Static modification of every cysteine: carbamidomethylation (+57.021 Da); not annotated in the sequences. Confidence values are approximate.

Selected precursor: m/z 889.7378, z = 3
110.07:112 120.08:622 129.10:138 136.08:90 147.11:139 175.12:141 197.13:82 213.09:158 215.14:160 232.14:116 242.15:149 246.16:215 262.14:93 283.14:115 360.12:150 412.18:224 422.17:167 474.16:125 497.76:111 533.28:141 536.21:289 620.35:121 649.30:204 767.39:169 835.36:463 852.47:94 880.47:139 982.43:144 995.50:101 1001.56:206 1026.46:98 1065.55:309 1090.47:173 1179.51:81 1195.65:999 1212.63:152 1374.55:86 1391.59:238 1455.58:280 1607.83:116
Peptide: LQLHQM[+15.9949]INAFPDM[+15.9949]NFGEINCDK 99%
Modifications: oxidation on M6 and oxidation on M13
Formula: C114H175N31O37S3
Precursor error: -0.4 ppm
Matched intensity: 65%
Measured neutral mass: 2666.192 Da
Residues the ladder does not order: L1-Q2, L3-Q5, P11-N14, G16-E17
Annotated peaks:
- imm H, 110.07
- imm F, 120.08
- y1-H2O, 129.10
- y1, 147.11
- int(PD), 213.09
- b2, 242.15
- y2, 262.14
- int(PDM[+15.9949]), 360.12
- y3, 422.17
- int(PDM[+15.9949]N), 474.16
- b8 2+, 497.76
- b9 2+, 533.28
- y4, 536.21
- b5, 620.35
- y5, 649.30
- b6, 767.39
- y7, 835.36
- a7, 852.47
- b7, 880.47
- y8, 982.43
- b9-CH4SO, 1001.56
- b9, 1065.55
- y10-CH4SO, 1179.51
- b10, 1212.63
- y12-CH4SO, 1391.59
- y12, 1455.58

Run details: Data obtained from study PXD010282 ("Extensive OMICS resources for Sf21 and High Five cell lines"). The study covers Spodoptera frugiperda and Trichoplusia ni. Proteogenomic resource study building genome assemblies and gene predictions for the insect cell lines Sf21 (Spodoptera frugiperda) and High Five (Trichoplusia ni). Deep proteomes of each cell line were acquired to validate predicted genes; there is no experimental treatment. Recorded for this sample: strain: Sf21; material: cells; extract: tryptic peptides, high pH reversed-phase prefractionated; method: MaxQuant Andromeda peak list, HCD FTMS. The peptides result from digestion with trypsin. Where isotope peaks gave a fragment's charge, it was converted to its singly charged m/z.